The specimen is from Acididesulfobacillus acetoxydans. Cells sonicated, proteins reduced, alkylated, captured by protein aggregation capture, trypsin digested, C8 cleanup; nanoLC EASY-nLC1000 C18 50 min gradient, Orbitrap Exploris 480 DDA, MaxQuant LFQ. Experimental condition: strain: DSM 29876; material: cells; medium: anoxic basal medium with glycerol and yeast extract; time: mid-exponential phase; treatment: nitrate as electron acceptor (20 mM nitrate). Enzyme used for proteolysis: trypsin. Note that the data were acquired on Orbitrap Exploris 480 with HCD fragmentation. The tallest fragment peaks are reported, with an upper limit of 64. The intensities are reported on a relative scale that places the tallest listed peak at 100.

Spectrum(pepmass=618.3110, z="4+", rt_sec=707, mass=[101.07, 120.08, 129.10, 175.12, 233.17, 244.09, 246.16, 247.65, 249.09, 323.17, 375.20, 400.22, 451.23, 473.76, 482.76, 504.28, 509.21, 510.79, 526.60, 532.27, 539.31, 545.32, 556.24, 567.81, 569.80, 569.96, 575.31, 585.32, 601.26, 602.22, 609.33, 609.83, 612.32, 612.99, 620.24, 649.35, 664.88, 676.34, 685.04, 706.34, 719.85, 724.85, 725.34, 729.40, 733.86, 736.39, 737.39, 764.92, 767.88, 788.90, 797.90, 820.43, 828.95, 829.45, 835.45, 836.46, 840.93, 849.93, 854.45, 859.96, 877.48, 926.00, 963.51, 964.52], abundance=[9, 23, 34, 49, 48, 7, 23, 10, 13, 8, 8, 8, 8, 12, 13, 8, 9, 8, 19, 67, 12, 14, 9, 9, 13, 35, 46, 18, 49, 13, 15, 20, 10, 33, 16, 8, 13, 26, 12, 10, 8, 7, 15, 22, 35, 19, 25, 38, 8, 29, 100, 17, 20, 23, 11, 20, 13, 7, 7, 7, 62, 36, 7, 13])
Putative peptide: M[+15.9949]TDAGQPPQAEATRQDVLGANKR 90%
Modified residues: oxidation on M1
Formula: C100H168N34O37S
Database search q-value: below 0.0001
Protein's organism: Acididesulfobacillus acetoxydans
Observed mass: 2469.215 Da
Order not fixed by the main ion series: M1-T2, D3-Q6, A12-L18, G19-K22
Fragment annotation: 101.07 immonium Q, 175.12 y1, 244.09 internal DAG, 249.09 b2, 323.17 internal QPP, 451.23 internal QPPQ, 545.32 y5, 556.24 b6-CH4SO, 585.32 y16+++, 602.22 b6-H2O, 620.24 b6, 664.88 y12++, 729.40 y13++, 764.92 y14++, 820.43 y15-NH3++, 828.95 y15++, 829.45 y15++ isotope, 877.48 y16++, 926.00 y17++